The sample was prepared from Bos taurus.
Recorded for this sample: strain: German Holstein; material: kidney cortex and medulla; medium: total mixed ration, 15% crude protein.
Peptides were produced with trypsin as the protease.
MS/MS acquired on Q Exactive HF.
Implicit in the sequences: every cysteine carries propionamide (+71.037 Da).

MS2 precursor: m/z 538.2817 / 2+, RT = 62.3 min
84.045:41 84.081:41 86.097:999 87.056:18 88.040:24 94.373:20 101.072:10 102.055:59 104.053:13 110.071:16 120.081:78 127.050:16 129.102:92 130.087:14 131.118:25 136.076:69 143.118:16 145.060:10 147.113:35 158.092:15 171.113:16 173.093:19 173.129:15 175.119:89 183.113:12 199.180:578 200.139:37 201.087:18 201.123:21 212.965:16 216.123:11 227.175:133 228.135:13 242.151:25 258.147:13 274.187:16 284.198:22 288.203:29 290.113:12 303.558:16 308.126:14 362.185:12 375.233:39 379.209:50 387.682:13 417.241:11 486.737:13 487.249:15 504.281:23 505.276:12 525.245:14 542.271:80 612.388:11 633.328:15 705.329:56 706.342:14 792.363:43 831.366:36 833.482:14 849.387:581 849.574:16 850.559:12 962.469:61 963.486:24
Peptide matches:
#1 LLGSYYGFR - 99%
Modified residues: none
Calculated monoisotopic mass: 1074.5498 Da
Precursor error: -0.9 ppm
Cleavages seen: 7 of 8
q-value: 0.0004
Species: Bos taurus
Precursor neutral mass: 1074.549 Da
Peaks accounted for:
y1 175.119
y3 379.209
y4 542.271
y5 705.329
y6 792.363
y7 849.387
y8 962.469
b2 227.175
b3 284.198
y1-NH3 158.092
y3-NH3 362.185
y4-NH3 525.245
y6-H2O++ 387.682
y7-H2O 831.366
a2 199.180
internal-GS-H2O 127.050
internal-LG-CO 143.118
internal-GS 145.060
internal-LG 171.113
internal-GSY-H2O 290.113
internal-GSY 308.126
immonium L/I 86.097
immonium F 120.081
immonium Y 136.076